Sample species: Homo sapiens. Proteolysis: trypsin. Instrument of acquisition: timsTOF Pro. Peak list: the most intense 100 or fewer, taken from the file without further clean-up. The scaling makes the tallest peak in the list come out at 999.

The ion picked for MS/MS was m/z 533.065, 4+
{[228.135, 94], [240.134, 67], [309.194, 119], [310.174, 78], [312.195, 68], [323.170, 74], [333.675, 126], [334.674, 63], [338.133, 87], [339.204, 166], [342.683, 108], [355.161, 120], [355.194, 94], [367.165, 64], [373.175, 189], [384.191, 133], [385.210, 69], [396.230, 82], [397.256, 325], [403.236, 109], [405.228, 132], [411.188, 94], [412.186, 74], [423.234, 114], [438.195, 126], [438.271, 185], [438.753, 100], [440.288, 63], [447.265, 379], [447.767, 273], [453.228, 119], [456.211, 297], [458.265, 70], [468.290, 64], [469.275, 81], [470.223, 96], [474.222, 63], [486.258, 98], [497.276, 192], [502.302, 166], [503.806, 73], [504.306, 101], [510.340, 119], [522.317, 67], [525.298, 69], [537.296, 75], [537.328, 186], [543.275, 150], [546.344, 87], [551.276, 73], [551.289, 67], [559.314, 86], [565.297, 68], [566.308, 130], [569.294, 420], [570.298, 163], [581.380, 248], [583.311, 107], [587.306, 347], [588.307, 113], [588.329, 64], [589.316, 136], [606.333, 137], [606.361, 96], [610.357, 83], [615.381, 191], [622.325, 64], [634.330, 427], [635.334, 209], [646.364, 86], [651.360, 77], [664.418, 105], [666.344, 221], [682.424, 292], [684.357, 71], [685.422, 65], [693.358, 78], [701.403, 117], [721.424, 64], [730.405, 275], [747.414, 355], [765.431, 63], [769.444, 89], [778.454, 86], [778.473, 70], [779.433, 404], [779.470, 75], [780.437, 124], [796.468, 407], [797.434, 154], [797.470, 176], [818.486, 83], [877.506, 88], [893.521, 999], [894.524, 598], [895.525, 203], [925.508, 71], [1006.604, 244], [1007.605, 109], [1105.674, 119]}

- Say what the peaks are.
  y3 397.256
y4 510.340
y5 581.380
y6 682.424
y7 796.468
y8 893.521
y8(2+) 447.265
y9 1006.604
y9(2+) 503.806
y10 1105.674
b3 373.175
b4 486.258
b5 587.306
b6 684.357
b6(2+) 342.683
b7 797.434
b8 925.508
y6-H2O 664.418
y7-H2O 778.454
y8-NH3(2+) 438.753
b2-H2O 240.134
b3-H2O 355.161
b5-H2O 569.294
b6-H2O 666.344
b6-H2O(2+) 333.675
b7-H2O 779.433
b11-NH3(2+) 610.357
a4 458.265
a5 559.314
a7 769.444
QV internal 228.135
ITP internal 312.195
PLQ internal 339.204
PNTA internal 384.191
TALH internal 423.234
PLQV internal 438.271
LQVV internal 440.288
PNTAL internal 497.276
PNTALH internal 634.330
y8(2+) iso1 447.767
b5-H2O iso1 570.298
b5 iso1 588.307
PNTALH internal iso1 635.334
b7-H2O iso1 780.437
y7 iso1 797.470
y8 iso1 894.524
y8 iso2 895.525
y9 iso1 1007.605

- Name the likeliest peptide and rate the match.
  {"EKDITPLQVVLPNTALHLK": "99%"}